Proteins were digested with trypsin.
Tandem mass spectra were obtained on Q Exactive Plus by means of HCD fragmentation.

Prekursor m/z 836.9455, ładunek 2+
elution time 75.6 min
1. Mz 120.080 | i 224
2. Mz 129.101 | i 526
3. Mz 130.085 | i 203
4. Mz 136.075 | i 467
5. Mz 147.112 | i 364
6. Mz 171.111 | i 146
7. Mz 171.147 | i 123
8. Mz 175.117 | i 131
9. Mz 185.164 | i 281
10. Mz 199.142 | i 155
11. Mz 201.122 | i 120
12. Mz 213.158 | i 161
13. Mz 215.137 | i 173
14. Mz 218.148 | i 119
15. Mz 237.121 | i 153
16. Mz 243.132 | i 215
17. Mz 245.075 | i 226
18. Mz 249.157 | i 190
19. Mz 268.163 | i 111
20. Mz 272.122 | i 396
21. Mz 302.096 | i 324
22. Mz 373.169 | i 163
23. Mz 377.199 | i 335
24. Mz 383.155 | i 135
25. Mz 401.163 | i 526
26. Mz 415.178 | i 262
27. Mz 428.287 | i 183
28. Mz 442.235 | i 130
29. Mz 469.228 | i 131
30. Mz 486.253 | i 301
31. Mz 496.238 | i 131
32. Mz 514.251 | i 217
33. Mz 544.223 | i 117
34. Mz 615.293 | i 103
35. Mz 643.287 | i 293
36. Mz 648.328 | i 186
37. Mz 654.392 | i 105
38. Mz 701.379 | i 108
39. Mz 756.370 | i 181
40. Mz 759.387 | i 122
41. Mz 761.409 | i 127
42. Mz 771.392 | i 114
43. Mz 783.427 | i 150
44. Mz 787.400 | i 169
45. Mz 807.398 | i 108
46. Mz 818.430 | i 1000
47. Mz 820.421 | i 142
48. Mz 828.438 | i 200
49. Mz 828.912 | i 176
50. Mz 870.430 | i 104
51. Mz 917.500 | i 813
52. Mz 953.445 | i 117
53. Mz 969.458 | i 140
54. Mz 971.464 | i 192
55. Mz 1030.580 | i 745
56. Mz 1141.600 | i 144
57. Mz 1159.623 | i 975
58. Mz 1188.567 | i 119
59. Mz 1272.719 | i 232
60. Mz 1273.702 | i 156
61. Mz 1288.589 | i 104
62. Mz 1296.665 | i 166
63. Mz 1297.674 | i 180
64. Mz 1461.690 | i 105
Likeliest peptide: VGDEIEIVGIRDTQ[Deamidated]K, 98%
Calculated mass: 1671.8679 Da; Precursor error: +5.1 ppm; Matched intensity: 71%; Cleavages seen: 11 of 14; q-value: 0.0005
Fragment annotation:
  129.101 a2
  130.085 y1-NH3
  147.112 y1
  171.111 int(GI)
  185.164 int(IV-CO)
  213.158 int(IV)
  215.137 int(EI-CO)
  243.132 int(EI)
  245.075 int(DE)
  272.122 b3
  302.096 int(GDE)
  373.169 a4
  377.199 y3
  383.155 b4-H2O
  401.163 b4
  415.178 int(GDEI)
  442.235 int(GIRD)
  486.253 a5
  496.238 b5-H2O
  514.251 b5
  615.293 a6
  643.287 b6
  648.328 y5
  701.379 y12++
  756.370 b7
  761.409 y6
  787.400 y14++
  818.430 y7
  917.500 y8
  1030.580 y9
  1141.600 y10-H2O
  1159.623 y10
  1272.719 y11
  1296.665 b12
  1297.674 b12 M+1